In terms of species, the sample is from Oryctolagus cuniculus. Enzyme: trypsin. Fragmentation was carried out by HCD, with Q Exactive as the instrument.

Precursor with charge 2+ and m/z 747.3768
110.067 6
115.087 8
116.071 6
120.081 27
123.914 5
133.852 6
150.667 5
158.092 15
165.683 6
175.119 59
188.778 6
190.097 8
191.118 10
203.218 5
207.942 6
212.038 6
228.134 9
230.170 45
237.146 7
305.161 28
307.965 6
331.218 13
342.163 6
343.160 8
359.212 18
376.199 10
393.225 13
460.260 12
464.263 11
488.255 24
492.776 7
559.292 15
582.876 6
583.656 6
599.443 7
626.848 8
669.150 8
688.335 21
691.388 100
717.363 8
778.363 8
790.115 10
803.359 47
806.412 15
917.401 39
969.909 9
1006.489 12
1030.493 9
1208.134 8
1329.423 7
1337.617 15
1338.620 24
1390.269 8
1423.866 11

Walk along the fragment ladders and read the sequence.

The precursor ion at m/z 747.3768 carries charge 2+, so its neutral mass is 1492.739 Da.

y ions read from the C-terminal end; the starting point is water plus a proton (19.018):
y1 175.119: +156.101 = R
y3 393.225: +218.106 = a mass that would fit A + F
y4 464.263: +71.038 = A
y6 691.388: +227.125 = a mass that would fit A + R, or L/I + N, or Q + V
y7 806.412: +115.024 = possibly D
y9 1006.489: +200.077 = a mass that would fit A + E
Intact peptide (MH+) less the final y ion: 487.26 = possibly E + E, after taking off the terminal +229.16

b series read N-terminus first; origin at a proton (1.007):
b1 359.212: +358.205 = E with the terminal +229.16
b2 488.255: +129.043 = E
b3 559.292: +71.037 = A
b4 688.335: +129.043 = E
b5 803.359: +115.024 = possibly D
b6 917.401: +114.042 = N
b7 1030.493: +113.092 = L/I

The steps fix (tmt)-EEAE<gap 115.024>NLA<gap 218.106>R, where a mass stands for residues that they leave open. Each L may be isoleucine.

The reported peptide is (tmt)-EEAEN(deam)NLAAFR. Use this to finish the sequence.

N(deam) accounts for the 115.024 gap (calc. 115.027).
AF accounts for the 218.106 gap (calc. 218.106).
Its calculated mass is 1492.736 Da, and the precursor gives 1492.739.

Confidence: 99%
Peak identities: y6 at 691.388 | y1 at 175.119 | b5 at 803.359 | whole tag at 230.170 | b6 at 917.401 | y2-NH3 at 305.161 | F immonium at 120.081 | b2 at 488.255 | b4 at 688.335 | b1 at 359.212 | y7 at 806.412 | b3 at 559.292 | y1-NH3 at 158.092 | y3 at 393.225 | a1 at 331.218 | y9 at 1006.489 | a2 at 460.260 | y4 at 464.263 | y3-NH3 at 376.199 | b7 at 1030.493 | internal-NL at 228.134 | internal-N(deam)NL at 343.160